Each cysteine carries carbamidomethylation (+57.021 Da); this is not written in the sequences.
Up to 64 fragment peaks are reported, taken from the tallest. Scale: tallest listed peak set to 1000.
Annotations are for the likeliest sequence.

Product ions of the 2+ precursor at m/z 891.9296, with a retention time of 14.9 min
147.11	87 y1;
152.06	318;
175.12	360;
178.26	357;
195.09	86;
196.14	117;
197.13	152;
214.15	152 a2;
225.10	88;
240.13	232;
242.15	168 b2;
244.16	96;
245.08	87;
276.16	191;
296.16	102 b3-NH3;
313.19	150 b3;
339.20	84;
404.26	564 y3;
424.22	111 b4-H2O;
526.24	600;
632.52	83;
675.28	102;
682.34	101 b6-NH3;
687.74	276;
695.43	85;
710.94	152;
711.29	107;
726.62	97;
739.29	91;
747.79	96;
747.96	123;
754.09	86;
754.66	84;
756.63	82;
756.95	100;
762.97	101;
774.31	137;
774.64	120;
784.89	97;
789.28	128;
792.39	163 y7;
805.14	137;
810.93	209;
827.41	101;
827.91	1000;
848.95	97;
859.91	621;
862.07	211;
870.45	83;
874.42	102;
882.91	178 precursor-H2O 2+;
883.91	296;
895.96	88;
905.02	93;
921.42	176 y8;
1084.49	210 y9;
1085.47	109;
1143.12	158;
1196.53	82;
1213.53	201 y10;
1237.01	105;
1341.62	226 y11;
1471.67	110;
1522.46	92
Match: QLAEKEYEGSEDTRK
Reliability: 99%
PTMs: none; Molecular formula: C74H119N21O30; Calculated monoisotopic mass: 1781.8432 Da; Mass error: +0.8 ppm; Share of listed intensity explained: 23%; Bonds covered: 9 of 14; Protein: Angiomotin (AMOT, Q4VCS5); Precursor neutral mass: 1781.845 Da

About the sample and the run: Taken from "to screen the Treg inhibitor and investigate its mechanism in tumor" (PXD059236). The sample is from Homo sapiens. 293T-RUNX1-Clu-Myc cells pretreated with MG132 (5 µM, 1 h), then Lac for 6 h; anti-RUNX1 or IgG immunoprecipitation, SDS-PAGE with silver staining, gel strips cut into 2 mm slices, in-gel digestion; Orbitrap Fusion Lumos LC-MS/MS. The sample: strain: HEK293T expressing RUNX1-Clu-Myc; genotype: overexpression of RUNX1-Clu-Myc; treatment: MG132 then Lanatoside C; dose: MG132 5 µM; time: MG132 1 h, then Lanatoside C 6 h. Peptides were generated by digestion with trypsin. Which instrument and fragmentation? Orbitrap Fusion Lumos and HCD.